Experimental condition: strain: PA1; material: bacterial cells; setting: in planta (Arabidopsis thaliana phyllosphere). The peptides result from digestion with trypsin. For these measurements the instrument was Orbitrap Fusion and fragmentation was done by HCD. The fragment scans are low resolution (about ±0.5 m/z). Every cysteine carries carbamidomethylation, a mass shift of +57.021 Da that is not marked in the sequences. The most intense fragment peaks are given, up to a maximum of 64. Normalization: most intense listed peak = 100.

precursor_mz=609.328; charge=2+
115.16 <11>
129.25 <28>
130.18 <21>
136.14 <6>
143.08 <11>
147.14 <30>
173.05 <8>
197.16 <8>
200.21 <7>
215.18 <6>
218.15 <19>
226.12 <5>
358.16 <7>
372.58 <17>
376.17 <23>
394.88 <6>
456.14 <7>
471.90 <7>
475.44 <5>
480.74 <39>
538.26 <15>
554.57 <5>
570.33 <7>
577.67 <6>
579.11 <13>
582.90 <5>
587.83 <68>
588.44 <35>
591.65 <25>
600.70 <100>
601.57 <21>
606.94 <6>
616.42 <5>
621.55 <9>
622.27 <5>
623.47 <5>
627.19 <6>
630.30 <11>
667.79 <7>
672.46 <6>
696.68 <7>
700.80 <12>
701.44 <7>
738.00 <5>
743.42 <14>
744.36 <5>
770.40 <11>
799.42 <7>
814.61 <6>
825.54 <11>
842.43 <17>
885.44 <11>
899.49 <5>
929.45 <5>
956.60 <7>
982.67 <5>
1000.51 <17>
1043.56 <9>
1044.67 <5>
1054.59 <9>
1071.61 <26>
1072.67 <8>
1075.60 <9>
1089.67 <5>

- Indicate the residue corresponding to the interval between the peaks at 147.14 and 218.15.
  Measured gap 71.01 versus residue mass 71.04: a match to alanine (A).

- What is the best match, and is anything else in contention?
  {"(carb)-VDTDRIVGTAK": 0.85}

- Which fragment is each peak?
  precursor-H2O++ at 600.70; y9++ at 480.74; y6 at 588.44; y1 at 147.14; b10 at 1071.61; y4 at 376.17; y2 at 218.15; b9 at 1000.51; b7 at 842.43; y10++ at 538.26; b6 at 743.42; b5 at 630.30; b1 at 143.08; a1 at 115.16; a10 at 1043.56; b10-NH3 at 1054.59; y10 at 1075.60; b10 iso1 at 1072.67; y2-H2O at 200.21; y6-H2O at 570.33; b4-H2O at 456.14; y4-H2O at 358.16; b6 iso1 at 744.36; y5 at 475.44; b8 at 899.49

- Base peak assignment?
  The signal at m/z 600.70 is annotated precursor-H2O++: the whole peptide after loss of water.

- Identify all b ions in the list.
  b1, b5, b6, b7, b8, b9 and b10.